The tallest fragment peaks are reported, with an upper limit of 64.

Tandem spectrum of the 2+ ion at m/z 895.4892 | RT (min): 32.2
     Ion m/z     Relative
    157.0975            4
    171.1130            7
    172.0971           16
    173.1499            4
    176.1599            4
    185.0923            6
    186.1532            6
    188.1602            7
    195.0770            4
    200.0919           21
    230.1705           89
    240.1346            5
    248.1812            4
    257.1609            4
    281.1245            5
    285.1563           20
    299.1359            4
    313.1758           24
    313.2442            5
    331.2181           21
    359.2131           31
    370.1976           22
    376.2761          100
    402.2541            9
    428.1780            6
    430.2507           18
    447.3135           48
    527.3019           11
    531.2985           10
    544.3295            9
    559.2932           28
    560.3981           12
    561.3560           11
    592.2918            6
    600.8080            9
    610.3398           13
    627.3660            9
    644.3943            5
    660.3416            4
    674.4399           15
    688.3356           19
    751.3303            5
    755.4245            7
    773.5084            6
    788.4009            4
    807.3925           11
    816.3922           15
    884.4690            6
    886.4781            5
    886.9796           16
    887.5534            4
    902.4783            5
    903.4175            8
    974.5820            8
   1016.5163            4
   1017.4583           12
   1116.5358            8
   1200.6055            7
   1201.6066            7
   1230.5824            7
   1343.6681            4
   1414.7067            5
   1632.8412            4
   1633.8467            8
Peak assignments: {"y1+ +K(+229.16)": 376.2761, "y2+ +A": 447.3135, "y3+ +L": 560.3981, "y4+ +N": 674.4399, "y5+ +V": 773.5084, "y6+ +N": 887.5534, "y7+ +S": 974.5820, "b1+ +(+229.16)-E": 359.2131, "b2+ +A": 430.2507, "b3+ +E": 559.2932, "b4+ +E": 688.3356, "b5+ +Q": 816.3922, "b8+ +SNV": 1116.5358, "b9+ +N": 1230.5824, "b10+ +L": 1343.6681, "b11+ +A": 1414.7067, "a1+": 331.2181, "a2+": 402.2541, "a3+": 531.2985, "a4+": 660.3416, "a5+": 788.4009, "precursor-H2O++": 886.4781, "precursor-NH3++": 886.9796, "intact tag": 230.1705}
Sequence: (+229.16)-EAEEQSNVNLAK(+229.16) - confident, 99%
PTMs: a TMT 6/10/11-plex tag on the N-terminus and a TMT 6/10/11-plex tag on K12; Precursor mass error: +0.8 ppm; Share of listed intensity explained: 59%; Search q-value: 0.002; Measured neutral mass: 1788.964 Da

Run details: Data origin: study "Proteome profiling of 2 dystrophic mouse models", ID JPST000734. This sample is of Mus musculus origin. Sample details: strain: C57BL/6 background; material: tibialis anterior muscle; health: mixed: healthy and Duchenne muscular dystrophy models; time: 16 weeks of age; multiplexed genotypes: wild type, mdx, mdx52 (3 mice each); fraction: IEF fraction 32. Protein digestion was performed with trypsin. Spectra were acquired by HCD fragmentation; the instrument was Q Exactive.